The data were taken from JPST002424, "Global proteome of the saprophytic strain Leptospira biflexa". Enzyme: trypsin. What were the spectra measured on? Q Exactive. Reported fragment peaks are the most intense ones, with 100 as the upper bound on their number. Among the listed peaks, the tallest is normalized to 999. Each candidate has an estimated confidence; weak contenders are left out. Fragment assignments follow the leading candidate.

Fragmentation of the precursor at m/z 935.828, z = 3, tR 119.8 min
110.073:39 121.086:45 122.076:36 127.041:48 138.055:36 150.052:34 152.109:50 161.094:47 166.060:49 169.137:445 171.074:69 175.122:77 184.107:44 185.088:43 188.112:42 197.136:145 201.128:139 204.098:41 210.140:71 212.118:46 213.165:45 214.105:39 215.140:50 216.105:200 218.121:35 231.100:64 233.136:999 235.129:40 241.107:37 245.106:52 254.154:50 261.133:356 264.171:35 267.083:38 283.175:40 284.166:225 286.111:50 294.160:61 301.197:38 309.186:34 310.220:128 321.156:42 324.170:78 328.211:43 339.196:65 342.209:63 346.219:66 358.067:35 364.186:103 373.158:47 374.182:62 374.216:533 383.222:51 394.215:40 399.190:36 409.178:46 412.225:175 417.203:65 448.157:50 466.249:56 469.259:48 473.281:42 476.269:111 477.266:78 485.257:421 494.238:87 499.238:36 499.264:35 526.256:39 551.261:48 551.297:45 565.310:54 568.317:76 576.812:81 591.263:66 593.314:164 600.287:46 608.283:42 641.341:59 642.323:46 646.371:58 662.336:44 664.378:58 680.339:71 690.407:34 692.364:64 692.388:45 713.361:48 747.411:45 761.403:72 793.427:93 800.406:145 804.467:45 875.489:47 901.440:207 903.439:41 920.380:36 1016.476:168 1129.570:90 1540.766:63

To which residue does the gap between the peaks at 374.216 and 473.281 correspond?
That is a gap of 99.065, so it matches valine (V) (residue mass 99.068).

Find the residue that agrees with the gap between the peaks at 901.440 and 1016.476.
Subtraction gives 115.036, which matches the residue mass of aspartate (D) (115.027).

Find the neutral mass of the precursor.
The m/z less the proton mass (1.00728), all multiplied by 3, is 2804.462 Da.

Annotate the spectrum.
- 175.122: y_1
- 485.257: y_3
- 600.287: y_4
- 713.361: y_5
- 800.406: y_6
- 901.440: y_7
- 1016.476: y_8
- 1129.570: y_9
- 1540.766: y_13
- 261.133: b_2
- 374.216: b_3
- 473.281: b_4
- 576.812: b_11++
- 321.156: y_2-NH3
- 310.220: b_3-CH4SO
- 641.341: b_6-H2O
- 233.136: a_2
- 346.219: a_3
- 284.166: internal-PVS
- 294.160: internal-GHV
- 324.170: internal-HVS
- 342.209: internal-IVE
- 412.225: internal-PVSQ
- 417.203: internal-LDTS
- 110.073: immonium H

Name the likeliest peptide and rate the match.
M[+15.9949]IIVEGIGHVSIPVSQLDTSIDFYR (99%)

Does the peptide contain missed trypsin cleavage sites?
None present.

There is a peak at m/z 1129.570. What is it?
It is y_9 at m/z 1129.570: the last 9 residues (LDTSIDFYR), charge 1+.